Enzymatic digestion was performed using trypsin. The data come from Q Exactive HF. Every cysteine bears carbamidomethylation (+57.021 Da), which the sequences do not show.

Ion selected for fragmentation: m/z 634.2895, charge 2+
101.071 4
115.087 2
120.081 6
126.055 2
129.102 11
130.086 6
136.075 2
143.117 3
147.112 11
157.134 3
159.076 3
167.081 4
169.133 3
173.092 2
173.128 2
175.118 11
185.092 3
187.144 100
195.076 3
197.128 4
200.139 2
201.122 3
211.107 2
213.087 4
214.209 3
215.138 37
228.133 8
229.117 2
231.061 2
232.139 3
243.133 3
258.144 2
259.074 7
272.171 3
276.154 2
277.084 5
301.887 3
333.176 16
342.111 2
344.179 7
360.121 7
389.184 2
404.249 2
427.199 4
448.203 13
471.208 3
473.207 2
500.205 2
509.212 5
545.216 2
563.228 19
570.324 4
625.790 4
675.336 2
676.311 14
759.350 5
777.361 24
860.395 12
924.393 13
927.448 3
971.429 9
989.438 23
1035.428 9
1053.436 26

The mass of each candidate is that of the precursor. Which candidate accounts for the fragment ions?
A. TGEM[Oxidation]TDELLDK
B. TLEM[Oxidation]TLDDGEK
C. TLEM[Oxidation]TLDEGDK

B, peptide TLEM[Oxidation]TLDDGEK. Count of matched b and y ions: 2 for A, 12 for B and 10 for C.

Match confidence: very high
Ion assignments:
mz,ion
147.112,y1
276.154,y2
333.176,y3
448.203,y4
563.228,y5
676.311,y6
777.361,y7
389.184,y7 2+
924.393,y8
1053.436,y9
215.138,b2
344.179,b3
129.102,y1-H2O
130.086,y1-NH3
258.144,y2-H2O
545.216,y5-H2O
759.350,y7-H2O
860.395,y8-CH4SO
989.438,y9-CH4SO
1035.428,y9-H2O
197.128,b2-H2O
473.207,b4-H2O
187.144,a2
201.122,int LD-CO
229.117,int LD
231.061,int DD
243.133,int LE
259.074,int EM[Oxidation]-H2O
277.084,int EM[Oxidation]